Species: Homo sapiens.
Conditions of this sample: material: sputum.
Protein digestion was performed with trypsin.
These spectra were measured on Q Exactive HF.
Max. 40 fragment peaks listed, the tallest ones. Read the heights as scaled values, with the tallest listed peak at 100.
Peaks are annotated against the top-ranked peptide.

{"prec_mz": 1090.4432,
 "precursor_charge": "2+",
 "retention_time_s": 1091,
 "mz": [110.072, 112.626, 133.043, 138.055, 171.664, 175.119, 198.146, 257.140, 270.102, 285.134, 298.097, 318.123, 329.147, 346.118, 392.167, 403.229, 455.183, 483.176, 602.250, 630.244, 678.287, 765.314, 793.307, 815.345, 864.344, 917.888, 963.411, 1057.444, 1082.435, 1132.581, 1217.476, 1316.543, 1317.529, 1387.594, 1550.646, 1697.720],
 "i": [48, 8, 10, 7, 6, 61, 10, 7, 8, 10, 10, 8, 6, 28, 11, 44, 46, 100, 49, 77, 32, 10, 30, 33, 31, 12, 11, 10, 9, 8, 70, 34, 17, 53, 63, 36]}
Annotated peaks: immonium H 110.072 | immonium C(cam) 133.043 | y1 175.119 | int. HF-CO 257.140 | int. C[+57.0215]H-CO 270.102 | int. HF 285.134 | int. C[+57.0215]H 298.097 | a3 318.123 | b3 346.118 | y3 403.229 | a4 455.183 | b4 483.176 | a5 602.250 | b5 630.244 | y5 678.287 | a6 765.314 | b6 793.307 | y6 815.345 | b7 864.344 | y14(2+) 917.888 | b8 963.411 | y8 1057.444 | y9 1217.476 | y10 1316.543 | y11 1387.594 | y12 1550.646 | y13 1697.720
Best match: [+57.0215]-AGC[+57.0215]HFYAVC[+57.0215]NQHC[+57.0215]DIDR
Confidence: 75%
Lower-ranked matches: other (confidence 25%)
Measured neutral mass: 2178.872 Da